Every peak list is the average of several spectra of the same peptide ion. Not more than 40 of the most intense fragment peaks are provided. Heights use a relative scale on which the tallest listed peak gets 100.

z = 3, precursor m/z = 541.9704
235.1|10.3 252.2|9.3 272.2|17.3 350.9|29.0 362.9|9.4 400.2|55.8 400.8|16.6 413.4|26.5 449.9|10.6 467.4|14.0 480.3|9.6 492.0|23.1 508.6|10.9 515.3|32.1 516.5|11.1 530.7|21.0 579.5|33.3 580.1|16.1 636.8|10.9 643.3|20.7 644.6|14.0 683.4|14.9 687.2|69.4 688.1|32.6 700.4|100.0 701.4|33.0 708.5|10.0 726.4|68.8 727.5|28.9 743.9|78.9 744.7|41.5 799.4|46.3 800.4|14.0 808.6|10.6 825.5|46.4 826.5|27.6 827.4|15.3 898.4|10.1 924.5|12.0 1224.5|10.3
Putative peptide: HNTLLFVVGQDKPR, near certain
Mods: none; Chemical formula: C73H118N22O20; Calculated monoisotopic mass: 1622.8893 Da; Explained intensity: 75%; Bond coverage: 11 of 13; Source protein: Lipopolysaccharide glucosyltransferase WaaG (waaG, P25740); Taxon: Escherichia coli; Residues the ladder does not order: L5-F6, P13-R14
Fragment assignments:
y6 700.4
y13++ 743.9
y12++ 687.2
b6 726.4
y3 or y7++ 400.2
b7 825.5
y7 799.4
y6 iso1 701.4
y4 515.3
y6++ 350.9
b6 iso1 727.5
b7 iso1 826.5
b7++ 413.4
y5 643.3
y2 272.2
y10++ 580.1
y6-NH3 683.4
y7 iso1 800.4
b8 924.5
y11++ 636.8
y8++ 449.9
b11 1224.5
b2-NH3 235.1
y8 898.4
b2 252.2

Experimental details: Source species: Escherichia coli. Tandem mass spectra were obtained by CID. MS2 resolution: low (0.5 m/z tolerance).